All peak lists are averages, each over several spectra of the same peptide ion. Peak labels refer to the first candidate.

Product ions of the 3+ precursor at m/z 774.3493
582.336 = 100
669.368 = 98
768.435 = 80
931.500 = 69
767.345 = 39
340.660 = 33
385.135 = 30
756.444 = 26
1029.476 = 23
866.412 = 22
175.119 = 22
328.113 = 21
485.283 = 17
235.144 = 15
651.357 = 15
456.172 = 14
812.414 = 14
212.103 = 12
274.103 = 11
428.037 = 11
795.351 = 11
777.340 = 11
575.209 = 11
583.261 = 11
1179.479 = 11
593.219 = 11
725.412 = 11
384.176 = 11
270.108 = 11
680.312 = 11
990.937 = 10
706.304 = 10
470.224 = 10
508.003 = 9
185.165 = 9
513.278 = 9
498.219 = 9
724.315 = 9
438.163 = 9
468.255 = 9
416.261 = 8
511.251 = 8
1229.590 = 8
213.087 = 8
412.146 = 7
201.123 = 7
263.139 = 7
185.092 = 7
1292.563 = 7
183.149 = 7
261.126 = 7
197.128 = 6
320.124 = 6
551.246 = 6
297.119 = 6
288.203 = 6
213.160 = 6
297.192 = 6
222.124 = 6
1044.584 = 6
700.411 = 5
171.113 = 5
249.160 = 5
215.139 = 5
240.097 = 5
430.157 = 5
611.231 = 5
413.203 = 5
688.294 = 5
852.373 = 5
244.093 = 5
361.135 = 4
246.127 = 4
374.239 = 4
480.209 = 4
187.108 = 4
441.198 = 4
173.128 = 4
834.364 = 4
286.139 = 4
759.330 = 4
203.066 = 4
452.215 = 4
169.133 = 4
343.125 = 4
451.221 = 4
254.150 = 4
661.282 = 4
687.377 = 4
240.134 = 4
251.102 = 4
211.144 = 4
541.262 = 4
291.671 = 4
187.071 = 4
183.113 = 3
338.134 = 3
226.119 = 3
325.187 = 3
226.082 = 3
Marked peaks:
* 175.119 = y1
* 185.092 = int(SP)
* 187.071 = int(AD)
* 187.108 = int(VS)
* 203.066 = int(DS)
* 213.087 = int(PD)
* 226.119 = int(AGP)
* 235.144 = int(YV-CO)
* 251.102 = int(SY)
* 263.139 = int(YV)
* 270.108 = int(GPD)
* 274.103 = b3
* 288.203 = y2
* 291.671 = y5-H3PO4²⁺
* 320.124 = int(SSY-H2O)
* 328.113 = int(PDD)
* 338.134 = int(SSY)
* 340.660 = y5²⁺
* 343.125 = b4-H2O
* 361.135 = b4
* 384.176 = y6²⁺
* 385.135 = int(GPDD)
* 416.261 = y3
* 430.157 = b5-H2O
* 441.198 = int(PDDI)
* 451.221 = int(SSYL)
* 485.283 = y4-H3PO4
* 582.336 = y5-H3PO4
* 583.261 = y4
* 593.219 = b6-H2O
* 611.231 = b6
* 669.368 = y6-H3PO4
* 680.312 = y5
* 706.304 = b7-H2O
* 724.315 = b7
* 767.345 = y6
* 768.435 = y7-H3PO4
* 777.340 = b8-H2O
* 795.351 = b8
* 834.364 = b9-H2O
* 852.373 = b9
* 866.412 = y7
* 931.500 = y8-H3PO4
* 1029.476 = y8
* 1044.584 = y9-H3PO4
* 1179.479 = b12
* 1292.563 = b13
Sequence: SADSSYLAGPDDIYVSPS(+79.97)QIR [confident, 99%]
Mods: phosphorylation on S18; Molecular formula: C97H150N25O39P; Theoretical neutral mass: 2320.0260 Da; Source protein: Transcription termination factor Rho (rho, P0AG30); Position in protein: 67-87; Order not fixed by the main ion series: S1-D3, S5-Y6, P10-D12

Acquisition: The analysed material came from Escherichia coli. Fragmentation by HCD.